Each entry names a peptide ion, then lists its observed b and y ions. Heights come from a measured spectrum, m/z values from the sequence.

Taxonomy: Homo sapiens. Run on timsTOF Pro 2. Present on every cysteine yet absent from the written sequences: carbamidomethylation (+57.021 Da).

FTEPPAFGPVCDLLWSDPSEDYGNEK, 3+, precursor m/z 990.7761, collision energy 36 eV
1544.745  16 [b(14)]
1431.661  43 [b(13)]
1426.576  46 [y(12)]
1297.081  72 [y(23)++]
1240.496  38 [y(11)]
1164.510  54 [y(20)++]
1153.464  36 [y(10)]
1038.438  90 [y(9)]
854.353  35 [y(7)]
790.377  51 [b(7)]
643.309  64 [b(6)]
577.236  61 [y(10)++]
519.722  100 [y(9)++]
475.219  50 [b(4)]
390.198  88 [y(3)]
378.166  71 [b(3)]

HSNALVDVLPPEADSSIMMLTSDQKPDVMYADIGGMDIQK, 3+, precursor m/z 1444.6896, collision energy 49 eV
1446.691  100 [b(27)++]
1047.514  31 [y(10)]
954.963  39 [y(17)++]
949.510  70 [b(9)]
861.450  28 [y(8)]
836.426  39 [b(8)]
748.366  59 [y(7)]
737.358  29 [b(7)]
691.344  36 [y(6)]
622.331  82 [b(6)]
388.255  96 [y(3)]

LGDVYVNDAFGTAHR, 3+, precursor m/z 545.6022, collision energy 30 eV
1349.660  1 [y(12)]
1252.584  2 [b(12)]
1250.591  2 [y(11)]
1094.515  1 [b(10)]
1087.528  18 [y(10)]
988.460  60 [y(9)]
947.447  2 [b(9)]
876.410  15 [b(8)]
874.417  37 [y(8)]
761.383  3 [b(7)]
761.358  7 [y(14)++]
759.390  35 [y(7)]
732.847  2 [y(13)++]
688.353  79 [y(6)]
675.333  4 [y(12)++]
647.340  15 [b(6)]
625.799  18 [y(11)++]
548.271  10 [b(5)]
544.268  8 [y(10)++]
541.284  100 [y(5)]
494.733  11 [y(9)++]
484.263  22 [y(4)]
437.712  5 [y(8)++]
385.208  11 [b(4)]
383.215  18 [y(3)]
380.198  3 [y(7)++]
344.680  4 [y(6)++]
312.178  10 [y(2)]
286.140  19 [b(3)]
271.146  5 [y(5)++]
171.113  2 [b(2)]
156.593  1 [y(2)++]